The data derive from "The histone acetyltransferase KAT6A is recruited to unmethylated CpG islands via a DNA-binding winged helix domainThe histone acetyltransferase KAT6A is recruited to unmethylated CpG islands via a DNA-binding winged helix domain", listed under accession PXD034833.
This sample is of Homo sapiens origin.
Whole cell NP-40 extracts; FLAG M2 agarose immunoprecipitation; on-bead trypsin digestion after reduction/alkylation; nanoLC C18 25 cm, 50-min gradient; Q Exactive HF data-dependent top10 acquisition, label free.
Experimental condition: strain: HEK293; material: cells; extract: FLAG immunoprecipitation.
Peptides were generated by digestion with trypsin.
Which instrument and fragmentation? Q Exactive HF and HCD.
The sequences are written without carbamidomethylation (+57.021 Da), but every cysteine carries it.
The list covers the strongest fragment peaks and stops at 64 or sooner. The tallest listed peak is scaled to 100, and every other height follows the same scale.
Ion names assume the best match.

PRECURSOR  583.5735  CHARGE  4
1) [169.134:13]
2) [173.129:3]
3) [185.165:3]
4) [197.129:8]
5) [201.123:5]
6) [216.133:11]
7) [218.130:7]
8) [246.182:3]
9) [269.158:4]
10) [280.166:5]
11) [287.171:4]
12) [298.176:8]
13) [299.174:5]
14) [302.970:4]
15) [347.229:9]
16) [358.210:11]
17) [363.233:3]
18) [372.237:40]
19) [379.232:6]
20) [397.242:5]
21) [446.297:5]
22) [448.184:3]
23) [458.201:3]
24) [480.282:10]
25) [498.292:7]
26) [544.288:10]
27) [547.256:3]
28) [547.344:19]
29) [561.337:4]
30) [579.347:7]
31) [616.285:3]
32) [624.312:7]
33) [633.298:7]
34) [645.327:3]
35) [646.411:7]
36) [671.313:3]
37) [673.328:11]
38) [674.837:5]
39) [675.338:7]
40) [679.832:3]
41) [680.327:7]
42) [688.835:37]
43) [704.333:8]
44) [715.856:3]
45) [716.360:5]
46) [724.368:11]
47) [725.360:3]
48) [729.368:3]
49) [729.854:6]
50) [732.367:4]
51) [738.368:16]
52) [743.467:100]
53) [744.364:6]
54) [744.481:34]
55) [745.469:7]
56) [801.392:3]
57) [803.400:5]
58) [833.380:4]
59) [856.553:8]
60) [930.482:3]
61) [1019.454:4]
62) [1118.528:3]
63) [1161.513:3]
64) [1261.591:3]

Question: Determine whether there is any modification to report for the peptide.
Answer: Negative.

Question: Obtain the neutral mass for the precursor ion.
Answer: Multiplying (m/z − 1.00728) by 4 gives a neutral mass of 2330.265 Da.

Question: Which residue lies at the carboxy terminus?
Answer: Lysine, K.

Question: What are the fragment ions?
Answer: 246.182 -> y2+, 347.229 -> y3+, 446.297 -> y4+, 547.344 -> y5+, 646.411 -> y6+, 743.467 -> y7+, 372.237 -> y7++, 856.553 -> y8+, 216.133 -> b2+, 287.171 -> b3+, 358.210 -> b4+, 544.288 -> b5+, 673.328 -> b6+, 744.364 -> b7+, 801.392 -> b8+, 624.312 -> b12++, 688.835 -> b13++, 738.368 -> b14++, 363.233 -> y7-H2O++, 269.158 -> b3-H2O+, 679.832 -> b13-H2O++, 680.327 -> b13-NH3++, 729.368 -> b14-H2O++, 729.854 -> b14-NH3++, 169.134 -> int. PV-CO, 173.129 -> int. VT-CO, 197.129 -> int. PV, 201.123 -> int. VT, 280.166 -> int. PVT-H2O, 298.176 -> int. PVT, 397.242 -> int. PVTV, 448.184 -> int. FGNE, 458.201 -> int. AAWE, 498.292 -> int. PVTVT

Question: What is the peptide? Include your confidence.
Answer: SKAAWEAGKFGNEVIPVTVTVK
Reliability: very strong, 99%

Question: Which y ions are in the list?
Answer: y2, y3, y4, y5, y6, y7 and y8.